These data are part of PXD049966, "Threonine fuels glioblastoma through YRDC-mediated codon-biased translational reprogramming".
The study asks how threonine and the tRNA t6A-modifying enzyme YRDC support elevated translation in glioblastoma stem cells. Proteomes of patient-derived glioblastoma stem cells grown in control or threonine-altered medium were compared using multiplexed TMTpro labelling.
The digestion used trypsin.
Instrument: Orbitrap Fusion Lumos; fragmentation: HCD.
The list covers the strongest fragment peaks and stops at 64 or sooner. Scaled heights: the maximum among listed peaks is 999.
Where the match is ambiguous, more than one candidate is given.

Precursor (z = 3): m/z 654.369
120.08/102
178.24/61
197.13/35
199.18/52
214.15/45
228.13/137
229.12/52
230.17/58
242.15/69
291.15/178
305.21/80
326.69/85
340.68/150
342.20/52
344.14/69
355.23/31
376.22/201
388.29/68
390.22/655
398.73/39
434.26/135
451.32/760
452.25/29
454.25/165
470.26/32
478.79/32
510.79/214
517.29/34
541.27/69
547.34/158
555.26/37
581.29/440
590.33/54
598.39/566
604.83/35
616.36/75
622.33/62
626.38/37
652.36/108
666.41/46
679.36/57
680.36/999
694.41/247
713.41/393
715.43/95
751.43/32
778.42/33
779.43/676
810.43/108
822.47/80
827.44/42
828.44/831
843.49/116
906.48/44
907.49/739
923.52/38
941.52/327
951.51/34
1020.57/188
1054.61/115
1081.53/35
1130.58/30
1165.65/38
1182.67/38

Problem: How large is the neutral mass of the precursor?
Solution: A neutral mass of 1960.085 Da follows from (m/z − 1.00728) × 3.

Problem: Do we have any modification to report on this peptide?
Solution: Yes, the peptide is modified: a TMTpro tag on the N-terminus, oxidation on M2 and a TMTpro tag on K11.

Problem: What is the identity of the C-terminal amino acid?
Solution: The residue is lysine (K).

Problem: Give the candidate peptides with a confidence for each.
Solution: [TMTpro]-EM[Oxidation]VVQLLDDFK[TMTpro]
Reliability: very strong, 99%

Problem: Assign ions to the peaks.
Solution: {"y1": 451.32, "y2": 598.39, "y3": 713.41, "y4": 828.44, "y5": 941.52, "y6": 1054.61, "y7": 1182.67, "b1": 434.26, "b2": 581.29, "b3": 680.36, "b4": 779.43, "b5": 907.49, "b6": 1020.57, "y4-18": 810.43, "y5-18": 923.52, "y7-17": 1165.65, "b2-64": 517.29, "b3-64": 616.36, "b4-64": 715.43, "b5-64": 843.49, "a3": 652.36, "a4": 751.43, "int(QL-28)": 214.15, "int(VQ)": 228.13, "int(LD)": 229.12, "int(QL)": 242.15, "int(LLD)": 342.20, "int(LDD)": 344.14, "int(QLL)": 355.23, "int(QLLD)": 470.26, "F immonium": 120.08, "tag ion": 305.21}

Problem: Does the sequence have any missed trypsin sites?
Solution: None present.

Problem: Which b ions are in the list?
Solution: b1, b2, b3, b4, b5 and b6.

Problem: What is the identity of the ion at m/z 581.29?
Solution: m/z 581.29 is identified as b2, representing the first 2 residues (EM), charge 1+.